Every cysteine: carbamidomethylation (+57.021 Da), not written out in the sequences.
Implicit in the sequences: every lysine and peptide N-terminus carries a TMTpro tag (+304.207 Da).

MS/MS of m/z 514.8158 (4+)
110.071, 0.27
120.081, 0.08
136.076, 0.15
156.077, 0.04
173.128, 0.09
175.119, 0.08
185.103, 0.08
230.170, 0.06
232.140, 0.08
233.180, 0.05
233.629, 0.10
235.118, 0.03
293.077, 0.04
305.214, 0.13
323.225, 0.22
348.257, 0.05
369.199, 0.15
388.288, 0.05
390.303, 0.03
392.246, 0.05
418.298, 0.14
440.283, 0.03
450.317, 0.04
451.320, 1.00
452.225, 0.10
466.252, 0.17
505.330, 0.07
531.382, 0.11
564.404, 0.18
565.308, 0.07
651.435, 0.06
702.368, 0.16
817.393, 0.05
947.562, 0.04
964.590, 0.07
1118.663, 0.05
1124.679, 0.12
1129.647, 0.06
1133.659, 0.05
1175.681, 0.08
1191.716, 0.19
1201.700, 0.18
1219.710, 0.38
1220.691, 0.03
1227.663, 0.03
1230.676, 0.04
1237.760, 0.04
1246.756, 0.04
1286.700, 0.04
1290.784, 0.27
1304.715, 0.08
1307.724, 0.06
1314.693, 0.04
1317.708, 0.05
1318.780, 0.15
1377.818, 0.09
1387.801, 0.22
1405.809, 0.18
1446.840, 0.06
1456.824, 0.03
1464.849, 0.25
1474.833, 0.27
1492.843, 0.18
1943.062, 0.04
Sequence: LLYNRPGTVSSLK
Probability correct: 99%
Alternative assignments: none in contention
Modified residues: only the fixed ones; Calculated mass: 2055.2338 Da; Precursor mass error: +0.2 ppm; Protein's organism: Rattus norvegicus; Neutral mass: 2055.234 Da
Matched peaks:
451.320	y1
564.404	y2
651.435	y3
418.298	b1
531.382	b2
964.590	b5
1118.663	b7
1219.710	b8
1318.780	b9
1405.809	b10
1492.843	b11
947.562	b5-NH3
1201.700	b8-H2O
1387.801	b10-H2O
1474.833	b11-H2O
390.303	a1
1191.716	a8
1290.784	a9
1377.818	a10
1464.849	a11
136.076	Imm-Y
305.214	intact tag

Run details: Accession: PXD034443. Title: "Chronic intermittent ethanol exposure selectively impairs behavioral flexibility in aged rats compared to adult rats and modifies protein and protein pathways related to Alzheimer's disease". Taxon: Rattus norvegicus. The sample: material: hippocampus; time: aged (70 weeks old at start); tmt mix: ethanol gavage and water gavage rats; fraction: 23. Digest: trypsin. Mass spectrometer used: Q Exactive HF.